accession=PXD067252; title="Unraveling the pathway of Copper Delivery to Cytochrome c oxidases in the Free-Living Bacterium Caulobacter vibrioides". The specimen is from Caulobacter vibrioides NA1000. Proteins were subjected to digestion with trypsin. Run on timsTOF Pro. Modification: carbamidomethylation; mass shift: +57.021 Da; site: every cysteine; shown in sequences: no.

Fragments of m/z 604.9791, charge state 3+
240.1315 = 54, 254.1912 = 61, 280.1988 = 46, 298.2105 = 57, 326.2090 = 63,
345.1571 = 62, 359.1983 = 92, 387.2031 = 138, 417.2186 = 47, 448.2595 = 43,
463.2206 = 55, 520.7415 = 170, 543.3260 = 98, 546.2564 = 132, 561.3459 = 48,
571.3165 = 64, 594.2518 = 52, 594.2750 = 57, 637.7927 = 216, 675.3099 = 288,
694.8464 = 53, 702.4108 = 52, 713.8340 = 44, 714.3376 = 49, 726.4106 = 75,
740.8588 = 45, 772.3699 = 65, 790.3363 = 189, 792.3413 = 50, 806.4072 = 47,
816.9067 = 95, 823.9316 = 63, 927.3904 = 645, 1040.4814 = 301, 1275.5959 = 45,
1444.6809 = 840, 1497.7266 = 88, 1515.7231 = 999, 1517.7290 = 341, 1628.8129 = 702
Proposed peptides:
1) ALLAGLSFIHDEENQR	0.99
Modifications: none; Mass error: -0.6 ppm; Species: Caulobacter vibrioides
Marked peaks:
ion	m/z
b3-H2O	280.20
b3	298.21
y3	417.22
y8^2+	520.74
y4	546.26
y9^2+	594.28
y10^2+	637.79
y5	675.31
y12-H2O^2+	713.83
y12-NH3^2+	714.34
y6	790.34
y14-NH3^2+	806.41
y7	927.39
y8	1040.48
y12	1444.68
y13-H2O	1497.73
y13	1515.72
y14	1628.81